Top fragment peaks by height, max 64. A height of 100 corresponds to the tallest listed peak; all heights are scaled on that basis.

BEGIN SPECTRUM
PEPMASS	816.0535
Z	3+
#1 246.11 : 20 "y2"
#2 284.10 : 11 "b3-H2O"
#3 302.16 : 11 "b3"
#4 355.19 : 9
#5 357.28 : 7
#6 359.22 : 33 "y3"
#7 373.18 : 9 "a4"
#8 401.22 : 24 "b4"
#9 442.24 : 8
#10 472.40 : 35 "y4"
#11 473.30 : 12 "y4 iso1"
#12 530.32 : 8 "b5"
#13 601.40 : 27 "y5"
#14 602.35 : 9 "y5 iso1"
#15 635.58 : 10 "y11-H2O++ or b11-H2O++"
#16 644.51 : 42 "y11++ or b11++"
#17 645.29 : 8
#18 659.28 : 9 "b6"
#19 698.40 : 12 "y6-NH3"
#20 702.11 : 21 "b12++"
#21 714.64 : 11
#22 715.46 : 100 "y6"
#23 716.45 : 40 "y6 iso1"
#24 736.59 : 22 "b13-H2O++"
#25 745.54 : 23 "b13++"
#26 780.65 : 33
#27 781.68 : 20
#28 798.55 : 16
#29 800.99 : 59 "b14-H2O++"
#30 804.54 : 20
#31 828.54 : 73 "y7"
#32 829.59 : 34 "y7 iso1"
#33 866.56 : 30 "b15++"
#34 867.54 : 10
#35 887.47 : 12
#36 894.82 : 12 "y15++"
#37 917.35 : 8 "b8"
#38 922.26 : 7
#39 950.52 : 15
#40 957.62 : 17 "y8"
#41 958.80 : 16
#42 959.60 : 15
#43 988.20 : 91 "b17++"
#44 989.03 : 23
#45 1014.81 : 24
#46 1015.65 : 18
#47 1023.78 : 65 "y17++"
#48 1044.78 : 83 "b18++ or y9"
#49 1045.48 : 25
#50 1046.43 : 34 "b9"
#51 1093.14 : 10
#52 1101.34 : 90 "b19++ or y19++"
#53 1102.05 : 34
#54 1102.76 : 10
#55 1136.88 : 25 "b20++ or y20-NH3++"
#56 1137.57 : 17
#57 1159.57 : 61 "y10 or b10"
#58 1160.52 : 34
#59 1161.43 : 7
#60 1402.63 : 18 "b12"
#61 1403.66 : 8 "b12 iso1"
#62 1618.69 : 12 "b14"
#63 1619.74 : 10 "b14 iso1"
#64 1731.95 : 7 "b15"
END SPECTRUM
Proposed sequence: [Formyl]-ESGVEEEEELKDSEINEILAR (60%); alternatively ES[Formyl]GVEEEEELKDSEINEILAR (30%)
Localization is not certain.
From protein: Transcription regulatory protein SNF2 (SNF2, P22082)
Residues: 1269-1289
Taxon: Saccharomyces cerevisiae
Neutral mass: 2445.139 Da

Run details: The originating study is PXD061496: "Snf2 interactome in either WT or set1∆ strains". The specimen is from Saccharomyces cerevisiae. Sample conditions: material: Snf2-GFP affinity purification; extract: GFP nanobody pull-down, in-gel trypsin digest. The protein sample was treated with trypsin for digestion. The instrument used was Orbitrap Fusion. Fragments were measured at unit resolution, so match them within 0.5 m/z.